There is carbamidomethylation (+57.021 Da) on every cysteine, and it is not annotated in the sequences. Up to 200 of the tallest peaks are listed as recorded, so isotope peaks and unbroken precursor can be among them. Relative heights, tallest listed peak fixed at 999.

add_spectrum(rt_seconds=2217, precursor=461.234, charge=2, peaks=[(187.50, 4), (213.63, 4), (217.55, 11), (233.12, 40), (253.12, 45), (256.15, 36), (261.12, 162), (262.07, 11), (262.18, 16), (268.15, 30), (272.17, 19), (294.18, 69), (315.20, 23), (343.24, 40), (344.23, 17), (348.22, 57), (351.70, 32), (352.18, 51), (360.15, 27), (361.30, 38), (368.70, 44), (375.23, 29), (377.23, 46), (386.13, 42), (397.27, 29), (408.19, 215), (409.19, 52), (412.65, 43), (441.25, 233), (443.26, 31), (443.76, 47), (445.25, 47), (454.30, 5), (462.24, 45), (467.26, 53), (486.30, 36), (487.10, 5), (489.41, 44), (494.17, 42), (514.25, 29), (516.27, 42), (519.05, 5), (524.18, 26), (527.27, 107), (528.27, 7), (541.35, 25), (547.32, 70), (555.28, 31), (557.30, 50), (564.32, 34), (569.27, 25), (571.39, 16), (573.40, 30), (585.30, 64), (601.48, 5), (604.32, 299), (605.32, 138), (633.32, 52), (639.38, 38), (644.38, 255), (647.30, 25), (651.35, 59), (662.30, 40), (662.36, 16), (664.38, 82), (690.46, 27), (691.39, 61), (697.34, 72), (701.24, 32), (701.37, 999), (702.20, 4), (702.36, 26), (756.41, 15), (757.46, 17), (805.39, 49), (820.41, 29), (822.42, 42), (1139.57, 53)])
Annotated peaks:
  294.18 y2 +FK
  441.25 y3 +F
  604.32 y4 +Y
  701.37 y5 +P
  408.19 PYF internal
  409.19 PYF internal isotope
  605.32 y4 isotope
  702.36 y5 isotope
Likeliest peptide: GYPYFFK (confidence 0.90)
Modified residues: none; Chemical formula: C49H60N8O10; Calculated monoisotopic mass: 920.4432 Da; Backbone bonds with an ion: 4 of 6; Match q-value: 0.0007; Residues whose order the peaks leave open: G1-Y2, F6-K7

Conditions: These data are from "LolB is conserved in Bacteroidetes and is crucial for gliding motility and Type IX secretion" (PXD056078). The analysed material came from Flavobacterium johnsoniae. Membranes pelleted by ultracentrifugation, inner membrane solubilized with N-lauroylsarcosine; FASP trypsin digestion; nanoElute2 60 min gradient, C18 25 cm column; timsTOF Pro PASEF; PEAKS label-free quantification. Protease for the digest: trypsin. Analysis was carried out on timsTOF Pro.